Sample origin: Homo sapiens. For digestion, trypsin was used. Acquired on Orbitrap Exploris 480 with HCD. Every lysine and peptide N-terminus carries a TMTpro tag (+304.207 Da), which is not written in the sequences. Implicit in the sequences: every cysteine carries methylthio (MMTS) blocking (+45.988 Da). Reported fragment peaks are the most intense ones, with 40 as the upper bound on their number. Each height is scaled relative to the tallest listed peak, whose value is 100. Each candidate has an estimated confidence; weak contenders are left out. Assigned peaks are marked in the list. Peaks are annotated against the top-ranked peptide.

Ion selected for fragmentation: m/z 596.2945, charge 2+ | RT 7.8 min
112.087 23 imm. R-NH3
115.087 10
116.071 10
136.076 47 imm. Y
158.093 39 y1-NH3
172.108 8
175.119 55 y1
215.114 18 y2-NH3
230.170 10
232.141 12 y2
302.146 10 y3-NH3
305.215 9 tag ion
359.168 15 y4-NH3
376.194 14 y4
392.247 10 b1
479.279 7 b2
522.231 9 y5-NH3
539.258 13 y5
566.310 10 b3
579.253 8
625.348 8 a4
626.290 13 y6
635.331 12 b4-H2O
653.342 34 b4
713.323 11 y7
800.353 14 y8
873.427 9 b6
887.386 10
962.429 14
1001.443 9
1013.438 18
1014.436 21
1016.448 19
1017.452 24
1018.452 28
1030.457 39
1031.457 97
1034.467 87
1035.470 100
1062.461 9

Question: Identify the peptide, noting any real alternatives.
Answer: SSSSYGSGR
ID confidence: firm, 99%
Alternative assignments: n/a

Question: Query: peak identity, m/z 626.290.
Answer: The peak at m/z 626.290 is y6: the last 6 residues (SYGSGR), charge 1+.